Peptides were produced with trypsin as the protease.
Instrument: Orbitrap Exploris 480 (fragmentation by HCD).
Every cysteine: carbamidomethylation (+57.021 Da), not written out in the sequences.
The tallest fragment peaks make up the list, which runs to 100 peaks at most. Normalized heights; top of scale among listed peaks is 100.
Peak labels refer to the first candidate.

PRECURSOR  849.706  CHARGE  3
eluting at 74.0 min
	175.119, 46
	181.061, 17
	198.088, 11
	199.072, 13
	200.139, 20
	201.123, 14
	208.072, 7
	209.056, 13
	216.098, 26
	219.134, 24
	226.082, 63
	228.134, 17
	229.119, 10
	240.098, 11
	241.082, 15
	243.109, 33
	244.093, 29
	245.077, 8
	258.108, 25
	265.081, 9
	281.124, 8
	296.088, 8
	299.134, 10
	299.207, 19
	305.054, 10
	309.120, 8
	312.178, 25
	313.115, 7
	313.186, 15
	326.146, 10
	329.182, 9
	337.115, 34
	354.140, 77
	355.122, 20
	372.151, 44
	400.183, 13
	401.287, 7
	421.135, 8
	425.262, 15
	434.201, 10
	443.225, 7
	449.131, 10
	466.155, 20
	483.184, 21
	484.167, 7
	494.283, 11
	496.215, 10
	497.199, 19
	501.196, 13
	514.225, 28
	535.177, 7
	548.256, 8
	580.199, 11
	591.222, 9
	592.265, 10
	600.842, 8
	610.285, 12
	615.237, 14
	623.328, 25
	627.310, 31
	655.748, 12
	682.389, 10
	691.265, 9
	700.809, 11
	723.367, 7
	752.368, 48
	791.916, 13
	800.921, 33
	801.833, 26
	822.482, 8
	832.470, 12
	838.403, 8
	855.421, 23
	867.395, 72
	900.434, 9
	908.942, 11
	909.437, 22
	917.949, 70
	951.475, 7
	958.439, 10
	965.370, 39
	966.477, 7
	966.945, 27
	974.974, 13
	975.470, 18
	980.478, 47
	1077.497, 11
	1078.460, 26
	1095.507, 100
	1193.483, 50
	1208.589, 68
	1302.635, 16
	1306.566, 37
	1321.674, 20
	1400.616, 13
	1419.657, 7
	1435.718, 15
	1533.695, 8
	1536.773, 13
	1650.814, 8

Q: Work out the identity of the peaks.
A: 175.119 = y1, 312.178 = y2, 425.262 = y3, 592.265 = y4, 965.370 = y7, 1078.460 = y8, 1193.483 = y9, 1306.566 = y10, 1419.657 = y11, 1533.695 = y12, 966.945 = y16++, 244.093 = b2, 372.151 = b3, 501.196 = b4, 615.237 = b5, 494.283 = y4-H3PO4, 623.328 = y5-H3PO4, 752.368 = y6-H3PO4, 867.395 = y7-H3PO4, 434.201 = y7-H3PO4++, 980.478 = y8-H3PO4, 1095.507 = y9-H3PO4, 548.256 = y9-H3PO4++, 1208.589 = y10-H3PO4, 1321.674 = y11-H3PO4, 1435.718 = y12-H3PO4, 1536.773 = y13-H3PO4, 1650.814 = y14-H3PO4, 917.949 = y16-H3PO4++, 974.974 = y17-H3PO4++, 226.082 = b2-H2O, 354.140 = b3-H2O, 355.122 = b3-NH3, 484.167 = b4-NH3, 216.098 = a2, 200.139 = int(NL-CO), 201.123 = int(LD-CO), 228.134 = int(NL), 229.119 = int(LD), 240.098 = int(QE-H2O), 243.109 = int(NQ), 245.077 = int(DE), 258.108 = int(QE), 281.124 = int(NPS-H2O), 299.134 = int(NPS), 329.182 = int(TNL), 400.183 = int(PSNT), 443.225 = int(NTNL), 514.225 = int(PSNTN), 627.310 = int(PSNTNL), 975.470 = y17-H3PO4++ iso1

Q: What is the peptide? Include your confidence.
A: ENQENPSNTNLLDIDEES[+79.9663]LHR
Conf.: firm

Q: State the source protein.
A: Kv2 voltage-gated potassium channel (O18476, Doryteuthis pealeii), residues 708 to 728.